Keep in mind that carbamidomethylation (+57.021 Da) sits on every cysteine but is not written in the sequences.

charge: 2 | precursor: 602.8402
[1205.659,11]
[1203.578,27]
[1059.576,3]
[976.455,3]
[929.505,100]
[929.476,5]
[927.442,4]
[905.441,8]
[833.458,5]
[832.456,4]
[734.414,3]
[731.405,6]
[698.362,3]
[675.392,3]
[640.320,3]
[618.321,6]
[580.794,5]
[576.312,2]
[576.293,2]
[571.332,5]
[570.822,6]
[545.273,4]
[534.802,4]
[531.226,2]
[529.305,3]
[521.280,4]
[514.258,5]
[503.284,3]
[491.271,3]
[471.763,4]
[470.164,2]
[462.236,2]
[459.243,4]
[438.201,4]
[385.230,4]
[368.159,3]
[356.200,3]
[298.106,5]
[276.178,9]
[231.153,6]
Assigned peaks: 618.321: y5; 731.405: y6; 832.456: y7; 929.505: y8; 529.305: y9++; 514.258: y4-NH3; 356.200: b3-NH3; 833.458: y7 M+1
Best candidate: FKPTLSQQQK (0.90)
PTMs: none | Molecular formula: C54H89N15O16 | Explained intensity: 46% | Stretches of unproven order: S6-K10

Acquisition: The digest was prepared with trypsin. The peptides were measured on Q Exactive.